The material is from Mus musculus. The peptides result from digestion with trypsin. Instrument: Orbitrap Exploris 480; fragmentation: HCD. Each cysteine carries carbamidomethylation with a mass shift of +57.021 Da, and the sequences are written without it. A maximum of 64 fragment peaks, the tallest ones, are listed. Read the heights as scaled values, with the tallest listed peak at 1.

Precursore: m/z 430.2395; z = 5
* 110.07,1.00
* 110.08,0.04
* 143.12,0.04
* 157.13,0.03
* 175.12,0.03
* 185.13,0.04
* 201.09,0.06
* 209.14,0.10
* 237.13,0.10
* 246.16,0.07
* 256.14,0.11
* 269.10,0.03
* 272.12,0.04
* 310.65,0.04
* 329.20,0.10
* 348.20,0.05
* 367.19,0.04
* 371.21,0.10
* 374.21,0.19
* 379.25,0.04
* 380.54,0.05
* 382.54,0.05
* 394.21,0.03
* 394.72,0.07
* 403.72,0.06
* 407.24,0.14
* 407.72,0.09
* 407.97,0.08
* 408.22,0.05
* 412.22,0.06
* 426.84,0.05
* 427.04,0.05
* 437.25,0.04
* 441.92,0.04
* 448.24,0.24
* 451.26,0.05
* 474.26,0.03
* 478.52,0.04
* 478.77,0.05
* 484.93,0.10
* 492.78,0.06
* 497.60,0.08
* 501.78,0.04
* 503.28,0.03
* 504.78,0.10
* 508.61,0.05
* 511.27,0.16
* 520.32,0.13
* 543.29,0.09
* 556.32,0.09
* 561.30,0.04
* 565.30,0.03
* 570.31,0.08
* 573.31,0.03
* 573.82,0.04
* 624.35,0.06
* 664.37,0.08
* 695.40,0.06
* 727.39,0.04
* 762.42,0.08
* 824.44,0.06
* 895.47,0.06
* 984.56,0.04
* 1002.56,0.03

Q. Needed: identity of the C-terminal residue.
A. It is arginine (R).

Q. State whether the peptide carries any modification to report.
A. No modification to report.

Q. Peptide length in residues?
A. It contains 19 residues.

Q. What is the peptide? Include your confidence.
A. HVGLIHMLTHLAEALHQAR
Match confidence: 0.99

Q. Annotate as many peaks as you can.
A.
| m/z | ion |
|---|---|
| 110.07 | imm H |
| 157.13 | internal-LA-CO |
| 175.12 | y1 |
| 185.13 | internal-LA |
| 201.09 | internal-AE |
| 209.14 | a2 |
| 237.13 | b2 |
| 246.16 | y2 |
| 256.14 | y4^2 |
| 269.10 | internal-HM |
| 272.12 | internal-AEA |
| 329.20 | b6^2 |
| 348.20 | y6^2 |
| 374.21 | y3 |
| 379.25 | a4 |
| 380.54 | b10^3 |
| 382.54 | y10^3 |
| 394.72 | b7^2 |
| 403.72 | y7-H2O^2 |
| 407.24 | b4 |
| 426.84 | p-NH3^5 |
| 427.04 | p-NH3^5+i |
| 441.92 | b12^3 |
| 448.24 | y8^2 |
| 451.26 | b8^2 |
| 484.93 | b13^3 |
| 492.78 | b9-H2O^2 |
| 497.60 | y13^3 |
| 501.78 | b9^2 |
| 504.78 | y9^2 |
| 508.61 | b14^3 |
| 511.27 | y4 |
| 520.32 | b5 |
| 543.29 | y14^3 |
| 561.30 | b10-H2O^2 |
| 570.31 | b10^2 |
| 573.31 | y10^2 |
| 624.35 | y5 |
| 695.40 | y6 |
| 762.42 | b14^2 |
| 824.44 | y7 |
| 895.47 | y8 |
| 1002.56 | b9 |

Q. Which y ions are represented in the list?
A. y1, y2, y3, y4, y5, y6, y7, y8, y9, y10, y13 and y14.

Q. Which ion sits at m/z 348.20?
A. Ion y6^2 is the peak at m/z 348.20: the last 6 residues (ALHQAR), charge 2+.

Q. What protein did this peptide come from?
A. Chitinase domain-containing protein 1 (Chid1, Q922Q9), residues 202 to 220.

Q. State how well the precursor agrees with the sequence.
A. The computed m/z is 430.2389; the error is therefore +1.4 ppm.